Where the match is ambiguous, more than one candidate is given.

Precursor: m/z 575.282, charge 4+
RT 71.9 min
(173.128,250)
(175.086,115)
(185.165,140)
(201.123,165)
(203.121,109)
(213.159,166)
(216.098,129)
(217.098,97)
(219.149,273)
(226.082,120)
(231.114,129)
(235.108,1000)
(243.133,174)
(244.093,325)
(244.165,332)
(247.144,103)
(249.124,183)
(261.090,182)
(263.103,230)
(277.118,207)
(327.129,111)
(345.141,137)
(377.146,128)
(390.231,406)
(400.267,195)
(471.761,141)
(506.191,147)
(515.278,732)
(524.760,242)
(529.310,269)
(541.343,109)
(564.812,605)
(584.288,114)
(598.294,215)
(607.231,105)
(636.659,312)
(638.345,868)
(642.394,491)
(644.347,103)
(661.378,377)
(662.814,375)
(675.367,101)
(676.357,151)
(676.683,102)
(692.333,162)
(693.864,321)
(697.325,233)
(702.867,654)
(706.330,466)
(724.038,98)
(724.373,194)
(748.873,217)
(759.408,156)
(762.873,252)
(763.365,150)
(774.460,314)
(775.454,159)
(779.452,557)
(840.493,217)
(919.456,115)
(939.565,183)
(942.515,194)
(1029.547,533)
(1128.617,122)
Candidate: DFNETSSLEFVSYHLERPK (99%)
Chemical formula: C103H152N26O34; Share of listed intensity explained: 64%; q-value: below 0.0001; Protein: DNA-directed RNA polymerase subunit beta (rpoB, Q1D7U3); Location: 65-83; Species: Myxococcus xanthus; Measured neutral mass: 2297.099 Da; Order not fixed by the main ion series: D1-F2, P18-K19
Peak labels: 173.13: SL-CO internal | 201.12: SL internal | 216.10: NE-CO internal | 219.15: FV-CO internal | 226.08: NE-H2O internal | 235.11: a2 | 243.13: LE internal | 244.09: NE internal | 244.17: y2 | 247.14: FV internal | 249.12: EF-CO internal | 263.10: b2 | 277.12: EF internal | 327.13: NET-H2O internal | 345.14: NET internal | 377.15: b3 | 390.23: y6 2+ | 400.27: y3 | 471.76: y7 2+ | 506.19: b4 | 515.28: y8 2+ | 529.31: y4 | 564.81: y9 2+ | 607.23: b5 | 638.35: y10 2+ | 642.39: y5 | 693.86: y11-H2O 2+ | 702.87: y11 2+ | 759.41: y12 2+ | 779.45: y6 | 942.52: y7 | 1029.55: y8 | 1128.62: y9

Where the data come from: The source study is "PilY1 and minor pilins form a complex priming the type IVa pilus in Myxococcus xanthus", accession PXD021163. Taxonomy: Myxococcus xanthus DK 1622. Recorded for this sample: strain: DK1622 derivative. The sample was digested using trypsin. MS used: Q Exactive.